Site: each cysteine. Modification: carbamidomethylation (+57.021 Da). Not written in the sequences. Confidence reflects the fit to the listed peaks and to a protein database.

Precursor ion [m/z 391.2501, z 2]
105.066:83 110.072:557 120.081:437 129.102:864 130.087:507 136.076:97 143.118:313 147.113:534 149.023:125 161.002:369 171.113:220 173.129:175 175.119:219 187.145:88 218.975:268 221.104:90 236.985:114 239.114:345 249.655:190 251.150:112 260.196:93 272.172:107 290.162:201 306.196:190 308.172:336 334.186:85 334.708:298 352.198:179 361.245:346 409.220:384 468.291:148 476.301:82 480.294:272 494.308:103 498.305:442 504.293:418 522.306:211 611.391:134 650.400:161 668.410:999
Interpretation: LGIHTIK
Chance of being right: 0.99
Next best: none found
Modifications: none
Chemical formula: C36H64N10O9
Bonds covered: 6 of 6
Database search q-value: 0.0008
Taxon: Homo sapiens
Residues whose order the peaks leave open: none
Identified fragments:
* 668.41 = y_6
* 129.10 = y_1-H2O
* 110.07 = imm. H
* 147.11 = y_1
* 130.09 = y_1-NH3
* 498.31 = y_4
* 504.29 = b_5-H2O
* 409.22 = GIHT internal
* 361.25 = y_3
* 239.11 = HT internal
* 308.17 = GIH internal
* 143.12 = a_2
* 334.71 = y_6²⁺
* 480.29 = y_4-H2O
* 171.11 = b_2
* 522.31 = b_5
* 249.66 = y_4²⁺
* 306.20 = y_5²⁺
* 352.20 = IHT internal
* 650.40 = y_6-H2O
* 611.39 = y_5
* 251.15 = IH internal
* 494.31 = a_5
* 260.20 = y_2
* 221.10 = HT-H2O internal
* 334.19 = IHT-H2O internal

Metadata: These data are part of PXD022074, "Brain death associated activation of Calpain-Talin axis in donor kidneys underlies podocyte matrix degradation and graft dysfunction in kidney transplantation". Species: Homo sapiens. Experimental condition: run type: fraction series; material: kidney cortex biopsy, pooled; fraction: gel slice 12. Protease used: trypsin. Mass spectrometer used: Q Exactive HF.